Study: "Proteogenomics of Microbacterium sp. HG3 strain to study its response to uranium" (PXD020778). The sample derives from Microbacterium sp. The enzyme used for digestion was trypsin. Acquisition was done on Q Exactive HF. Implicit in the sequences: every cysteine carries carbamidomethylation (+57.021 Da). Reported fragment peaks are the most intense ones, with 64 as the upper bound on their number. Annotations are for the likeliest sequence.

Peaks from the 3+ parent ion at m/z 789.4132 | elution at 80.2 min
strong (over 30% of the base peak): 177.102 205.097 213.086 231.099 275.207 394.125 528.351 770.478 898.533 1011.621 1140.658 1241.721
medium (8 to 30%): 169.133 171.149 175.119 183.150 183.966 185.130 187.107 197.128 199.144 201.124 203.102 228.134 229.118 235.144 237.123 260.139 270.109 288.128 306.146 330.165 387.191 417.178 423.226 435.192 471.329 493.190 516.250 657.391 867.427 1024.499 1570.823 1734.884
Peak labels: 205.097: b2, 1241.721: y11, 528.351: y5, 231.099: int(TE), 770.478: y7, 394.125: int(YDD), 213.086: int(TE-H2O), 1011.621: y9, 1140.658: y10, 275.207: y2, 177.102: a2, 898.533: y8, 657.391: y6, 229.118: int(EV), 306.146: b3, 1570.823: y14, 201.124: int(VT), 417.178: b4-H2O, 330.165: int(TEV), 435.192: b4, 493.190: int(VYDD), 203.102: int(TE-CO), 516.250: b5-H2O, 387.191: int(GTEV), 199.144: int(VV), 171.149: int(VV-CO), 471.329: y4, 197.128: int(PV), 169.133: int(PV-CO)
Best match: FGTEVVYDDVTELQLEGPVKK
Confidence: very high
Precursor error: +5.3 ppm; Intensity explained: 80%; Cleavages seen: 13 of 20; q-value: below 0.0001; Residues the ladder does not order: F1-G2, V5-Y7, D8-V10, P18-V19